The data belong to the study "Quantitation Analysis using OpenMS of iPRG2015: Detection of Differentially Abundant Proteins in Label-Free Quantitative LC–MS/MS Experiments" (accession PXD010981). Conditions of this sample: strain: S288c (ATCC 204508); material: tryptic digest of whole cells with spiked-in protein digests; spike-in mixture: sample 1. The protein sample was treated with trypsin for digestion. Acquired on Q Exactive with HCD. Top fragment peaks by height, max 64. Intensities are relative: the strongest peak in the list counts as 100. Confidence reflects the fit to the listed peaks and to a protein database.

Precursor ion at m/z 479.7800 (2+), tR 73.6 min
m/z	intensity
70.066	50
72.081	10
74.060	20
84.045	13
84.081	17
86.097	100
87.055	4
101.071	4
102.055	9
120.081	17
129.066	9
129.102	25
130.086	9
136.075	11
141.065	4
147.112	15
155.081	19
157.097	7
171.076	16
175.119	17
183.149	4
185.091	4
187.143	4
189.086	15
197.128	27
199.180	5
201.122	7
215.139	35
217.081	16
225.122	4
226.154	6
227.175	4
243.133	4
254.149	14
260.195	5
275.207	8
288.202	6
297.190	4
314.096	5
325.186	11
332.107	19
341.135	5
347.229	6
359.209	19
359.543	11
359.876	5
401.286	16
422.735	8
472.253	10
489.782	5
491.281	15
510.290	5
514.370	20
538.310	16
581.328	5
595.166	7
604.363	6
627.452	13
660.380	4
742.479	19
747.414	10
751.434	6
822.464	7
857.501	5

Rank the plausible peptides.
TDDLLLIR
Reliability: confident

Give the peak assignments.
86.10 [imm L/I] | 514.37 [y4] | 74.06 [a1] | 742.48 [y6] | 332.11 [b3] | 175.12 [y1] | 401.29 [y3] | 217.08 [b2] | 189.09 [a2] | 627.45 [y5] | 288.20 [y2] | 314.10 [b3-H2O] | 857.50 [y7]

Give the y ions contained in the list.
y1, y2, y3, y4, y5, y6 and y7.

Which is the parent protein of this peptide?
DNA damage-inducible protein 1 (DDI1, P40087), residues 67 to 74.

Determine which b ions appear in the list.
b2 and b3.